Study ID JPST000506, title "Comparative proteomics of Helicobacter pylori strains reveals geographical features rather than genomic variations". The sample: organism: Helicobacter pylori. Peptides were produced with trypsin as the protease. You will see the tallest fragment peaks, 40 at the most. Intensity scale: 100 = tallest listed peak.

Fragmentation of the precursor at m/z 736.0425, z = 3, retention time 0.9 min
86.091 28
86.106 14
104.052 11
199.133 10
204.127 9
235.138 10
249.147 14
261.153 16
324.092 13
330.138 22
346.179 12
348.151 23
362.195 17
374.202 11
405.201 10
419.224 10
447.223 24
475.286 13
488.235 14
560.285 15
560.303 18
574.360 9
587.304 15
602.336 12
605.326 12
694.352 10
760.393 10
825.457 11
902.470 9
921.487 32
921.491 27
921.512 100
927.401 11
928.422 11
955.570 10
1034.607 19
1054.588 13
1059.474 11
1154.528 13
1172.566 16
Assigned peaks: 261.153 [y2 +NK], 475.286 [y4 +LT], 574.360 [y5 +V], 921.512 [y8 +PSY], 1034.607 [y9 +I], 605.326 [b5], 928.422 [b7 +YC[Carbamidomethyl]], 1059.474 [b8 +M], 1172.566 [b9 +L], 1154.528 [b9-H2O], 104.052 [immonium M]
Call: IYQTVYC[Carbamidomethyl]MLIPSYVLTNK
Match confidence: 90%
Could also be: n/a
Mods: carbamidomethylation on C7 | Error: -7.1 ppm | Share of listed intensity explained: 35% | Bonds covered: 8 of 17 | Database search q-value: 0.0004